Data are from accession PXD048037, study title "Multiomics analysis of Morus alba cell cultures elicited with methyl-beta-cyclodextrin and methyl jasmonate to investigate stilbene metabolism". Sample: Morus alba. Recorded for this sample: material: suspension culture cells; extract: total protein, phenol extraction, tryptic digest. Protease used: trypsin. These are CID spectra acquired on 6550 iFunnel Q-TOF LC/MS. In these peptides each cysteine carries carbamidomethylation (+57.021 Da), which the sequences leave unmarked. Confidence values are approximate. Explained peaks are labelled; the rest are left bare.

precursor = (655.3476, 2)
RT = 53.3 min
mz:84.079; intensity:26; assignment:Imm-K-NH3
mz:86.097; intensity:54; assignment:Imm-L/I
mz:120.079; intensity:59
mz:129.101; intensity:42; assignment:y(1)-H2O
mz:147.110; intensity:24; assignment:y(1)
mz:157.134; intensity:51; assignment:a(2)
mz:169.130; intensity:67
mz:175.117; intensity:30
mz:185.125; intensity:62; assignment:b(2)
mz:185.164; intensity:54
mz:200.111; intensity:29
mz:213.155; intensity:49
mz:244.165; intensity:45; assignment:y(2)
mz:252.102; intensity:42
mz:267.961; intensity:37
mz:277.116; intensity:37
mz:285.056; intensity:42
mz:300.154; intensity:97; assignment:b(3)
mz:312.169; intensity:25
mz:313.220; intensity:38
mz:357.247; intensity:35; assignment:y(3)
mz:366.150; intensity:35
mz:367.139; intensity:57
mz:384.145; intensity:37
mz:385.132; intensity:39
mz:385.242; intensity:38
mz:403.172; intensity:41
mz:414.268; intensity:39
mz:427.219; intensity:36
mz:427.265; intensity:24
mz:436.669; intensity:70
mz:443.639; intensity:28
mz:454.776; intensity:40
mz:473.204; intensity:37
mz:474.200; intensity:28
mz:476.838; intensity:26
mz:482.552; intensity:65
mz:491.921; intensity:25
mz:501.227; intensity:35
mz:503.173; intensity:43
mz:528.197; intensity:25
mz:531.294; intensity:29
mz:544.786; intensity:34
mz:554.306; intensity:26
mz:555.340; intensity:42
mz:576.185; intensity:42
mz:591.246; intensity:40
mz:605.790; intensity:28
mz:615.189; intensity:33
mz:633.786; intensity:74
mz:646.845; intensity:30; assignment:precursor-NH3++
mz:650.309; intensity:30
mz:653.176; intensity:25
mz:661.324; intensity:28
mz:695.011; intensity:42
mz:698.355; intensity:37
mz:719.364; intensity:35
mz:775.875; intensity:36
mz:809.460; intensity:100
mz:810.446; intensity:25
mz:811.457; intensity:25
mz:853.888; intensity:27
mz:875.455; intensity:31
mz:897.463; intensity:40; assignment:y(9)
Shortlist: {"ALDIGEDPAALPK": "90%"}
Molecular formula: C58H96N14O20 | Monoisotopic mass: 1308.6925 Da | Precursor mass error: -9.1 ppm | Explained intensity: 20% | Bond coverage: 6 of 12 | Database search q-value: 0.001 | Protein match: Ras-related protein RABA1f (L484_015029, W9S741) | Protein positions: 182-194 | Observed mass: 1308.681 Da | Residues the ladder does not order: A1-L2, G5-A10